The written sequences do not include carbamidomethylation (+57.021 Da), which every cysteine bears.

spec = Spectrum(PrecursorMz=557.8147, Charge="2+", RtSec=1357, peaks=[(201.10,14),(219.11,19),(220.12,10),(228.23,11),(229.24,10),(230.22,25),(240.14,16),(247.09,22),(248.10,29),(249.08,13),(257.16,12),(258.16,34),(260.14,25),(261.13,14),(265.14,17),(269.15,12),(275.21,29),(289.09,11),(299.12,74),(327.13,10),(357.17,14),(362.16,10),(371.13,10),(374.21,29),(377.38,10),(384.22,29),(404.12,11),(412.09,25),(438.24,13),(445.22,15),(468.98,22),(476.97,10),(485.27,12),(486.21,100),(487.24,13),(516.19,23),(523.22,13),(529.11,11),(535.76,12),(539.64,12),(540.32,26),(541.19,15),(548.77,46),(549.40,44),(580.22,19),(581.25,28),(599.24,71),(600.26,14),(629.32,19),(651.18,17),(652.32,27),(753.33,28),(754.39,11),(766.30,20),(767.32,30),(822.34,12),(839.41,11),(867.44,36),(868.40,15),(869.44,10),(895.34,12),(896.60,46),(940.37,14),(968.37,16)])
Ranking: {"RLTDLPGNTK": "99%"}
Mods: none; Monoisotopic mass: 1113.6142 Da; Explained intensity: 34%; Taxon: Bacillus subtilis; Neutral mass: 1113.615 Da; Order not fixed by the main ion series: R1-T3, P6-G7
Annotated peaks:
486.21: b4
599.24: b5
548.77: precursor-H2O²⁺
867.44: b8
248.10: y2
753.33: b7
581.25: b5-H2O
516.19: y5
629.32: y6
968.37: b9
868.40: b8 13C
600.26: b5 13C
487.24: b4 13C
754.39: b7 13C
362.16: y3
371.13: b3

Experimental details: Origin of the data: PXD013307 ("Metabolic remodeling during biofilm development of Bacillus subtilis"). The biological source of the sample is Bacillus subtilis subsp. subtilis NCIB 3610 = ATCC 6051 = DSM 10. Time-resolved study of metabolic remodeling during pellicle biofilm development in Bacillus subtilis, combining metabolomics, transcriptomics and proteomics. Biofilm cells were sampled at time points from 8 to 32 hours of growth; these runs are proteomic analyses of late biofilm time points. Sample conditions: strain: NCIB 3610; material: pellicle biofilm cells; time: 28 h. Proteins were proteolysed with trypsin. Spectra were acquired by HCD fragmentation. MS2 resolution: low (0.5 m/z tolerance).